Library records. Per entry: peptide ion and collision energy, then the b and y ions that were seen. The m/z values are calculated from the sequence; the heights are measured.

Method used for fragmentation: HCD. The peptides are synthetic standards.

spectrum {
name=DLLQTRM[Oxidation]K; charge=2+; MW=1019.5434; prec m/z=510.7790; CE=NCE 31
ProductMz INTENSITY annotation
 147.1128     0.050      y(1)
 229.1183     1.000      b(2)
 294.1482     0.056      y(2)
 340.1814     0.108    y(5)^2
 342.2024     0.189      b(3)
 364.2085     0.011    b(6)^2
 396.7234     0.794    y(6)^2
 437.7262     0.002    b(7)^2
 450.2493     0.094      y(3)
 453.2655     0.310    y(7)^2
 470.2609     0.143      b(4)
 551.2970     0.468      y(4)
 571.3086     0.015      b(5)
 679.3556     0.838      y(5)
 727.4097     0.068      b(6)
 792.4396     0.511      y(6)
 874.4451     0.020      b(7)
}

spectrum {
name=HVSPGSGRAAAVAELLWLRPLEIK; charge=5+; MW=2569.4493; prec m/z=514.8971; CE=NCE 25
ProductMz INTENSITY annotation
 147.1128     0.045      y(1)
 237.1346     0.171      b(2)
 260.1969     0.133      y(2)
 307.4948     0.009   b(10)^3
 324.1666     0.051      b(3)
 331.1738     0.009   b(11)^3
 352.2184     0.016    y(8)^3
 364.1966     0.007   b(12)^3
 378.2423     0.015    y(6)^2
 387.8756     0.027   b(13)^3
 389.9131     0.038    y(9)^3
 425.2199     0.008    b(9)^2
 427.6078     0.022   y(10)^3
 430.8898     0.022   b(14)^3
 434.7844     0.113    y(7)^2
 460.7385     0.066   b(10)^2
 468.5845     0.007   b(15)^3
 494.3011     0.057   y(12)^3
 496.2570     1.000   b(11)^2
 502.3235     0.006      y(4)
 506.2792     0.008   b(16)^3
 527.3239     0.013   y(13)^3
 527.8240     0.601    y(8)^2
 545.7913     0.891   b(12)^2
 581.3098     0.445   b(13)^2
 584.3661     0.578    y(9)^2
 599.3763     0.040      y(5)
 640.9081     0.541   y(10)^2
 645.8311     0.657   b(14)^2
 669.4019     0.011   y(18)^3
 698.4125     0.026   y(19)^3
 702.3731     0.189   b(15)^2
 705.4294     0.448   y(11)^2
 717.4197     0.018   y(20)^3
 740.9479     0.372   y(12)^2
 758.9152     0.025   b(16)^2
 790.4822     0.012   y(13)^2
 868.5615     0.017      y(7)
 991.5068     0.008     b(11)
}

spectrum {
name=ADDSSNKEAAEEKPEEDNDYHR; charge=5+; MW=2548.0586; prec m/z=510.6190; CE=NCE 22
ProductMz INTENSITY annotation
 175.1190     0.031      y(1)
 187.0713     1.000      b(2)
 238.1242     0.246    y(3)^2
 302.0983     0.203      b(3)
 312.1779     0.102      y(2)
 352.6592     0.162    y(5)^2
 389.1303     0.057      b(4)
 392.1635     0.057    y(9)^3
 410.1726     0.132    y(6)^2
 424.1750     0.125    b(8)^2
 459.6936     0.151    b(9)^2
 475.2412     0.097      y(3)
 476.1623     0.021      b(5)
 477.8760     0.163   y(11)^3
 495.2122     0.039   b(10)^2
 520.8902     0.237   y(12)^3
 544.5693     0.830   y(13)^3
 559.7335     0.040   b(11)^2
 568.2483     0.517   y(14)^3
 587.7416     0.508    y(9)^2
 590.2681     0.044      y(4)
 611.2625     0.118   y(15)^3
 651.7891     0.042   y(10)^2
 653.9608     0.025   y(16)^3
 691.9751     0.028   y(17)^3
 716.3104     0.069   y(11)^2
 718.3002     0.032      b(7)
 720.9858     0.075   y(18)^3
 749.9965     0.068   y(19)^3
 780.8317     0.070   y(12)^2
 816.3502     0.037   y(13)^2
 847.3428     0.062      b(8)
 918.3799     0.042      b(9)
}

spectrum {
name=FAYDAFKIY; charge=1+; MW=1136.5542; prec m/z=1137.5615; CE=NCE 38
ProductMz INTENSITY annotation
 182.0812     0.062      y(1)
 219.1128     1.000      b(2)
 382.1761     0.143      b(3)
 423.2602     0.129      y(3)
 497.2031     0.568      b(4)
 568.2402     0.143      b(5)
 956.4876     0.052      b(8)
}

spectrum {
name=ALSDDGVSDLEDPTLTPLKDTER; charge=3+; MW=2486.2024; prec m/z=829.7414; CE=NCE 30
ProductMz INTENSITY annotation
 175.1190     0.110      y(1)
 185.1284     0.521      b(2)
 272.1605     0.125      b(3)
 304.1616     0.017      y(2)
 324.6692     0.014    y(5)^2
 387.1874     0.041      b(4)
 405.2092     0.209      y(3)
 429.7376     0.102    y(7)^2
 480.2614     0.057    y(8)^2
 502.2144     0.080      b(5)
 520.2361     0.105      y(4)
 536.8035     0.021    y(9)^2
 559.2358     0.051      b(6)
 635.8537     1.000   y(11)^2
 648.3311     0.065      y(5)
 693.3672     0.195   y(12)^2
 757.8885     0.168   y(13)^2
 761.4152     0.029      y(6)
 814.4305     0.236   y(14)^2
 858.4680     0.732      y(7)
 871.9440     0.223   y(15)^2
 915.4600     0.981   y(16)^2
 959.5156     0.335      y(8)
 964.9942     0.117   y(17)^2
 973.4473     0.024     b(10)
 984.4940     0.020   b(19)^2
 993.5049     0.260   y(18)^2
1042.0074     0.022   b(20)^2
1051.0184     0.145   y(19)^2
1072.5997     0.090      y(9)
1108.5319     0.102   y(20)^2
1152.0479     0.296   y(21)^2
1173.6473     0.062     y(10)
1217.5168     0.016     b(12)
1270.7002     0.628     y(11)
1385.7271     0.154     y(12)
1514.7697     0.054     y(13)
1627.8538     0.020     y(14)
}

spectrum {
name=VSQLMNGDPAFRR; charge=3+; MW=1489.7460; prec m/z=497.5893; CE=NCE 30
ProductMz INTENSITY annotation
 175.1190     0.119      y(1)
 187.1077     0.115      b(2)
 315.1663     0.055      b(3)
 323.6928     1.000    y(5)^2
 409.7170     0.166    y(7)^2
 428.2504     0.018      b(4)
 466.7385     0.139    y(8)^2
 532.2587     0.329    y(9)^2
 588.8008     0.410   y(10)^2
 646.3784     0.323      y(5)
 652.8300     0.239   y(11)^2
 696.3461     0.478   y(12)^2
 818.4268     0.017      y(7)
}

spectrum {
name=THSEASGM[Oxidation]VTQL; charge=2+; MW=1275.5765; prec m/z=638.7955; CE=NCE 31
ProductMz INTENSITY annotation
 132.1019     0.060      y(1)
 239.1139     0.378      b(2)
 260.1605     0.319      y(2)
 326.1459     0.034      b(3)
 335.6432     0.059    b(7)^2
 361.2082     0.168      y(3)
 409.1609     0.443    b(8)^2
 455.1885     0.075      b(4)
 458.6951     0.082    b(9)^2
 509.2189     0.331   b(10)^2
 526.2256     0.172      b(5)
 573.2482     0.046   b(11)^2
 613.2576     0.099      b(6)
 670.2791     0.363      b(7)
 817.3145     1.000      b(8)
 916.3829     0.570      b(9)
1017.4306     0.217     b(10)
1145.4891     0.046     b(11)
}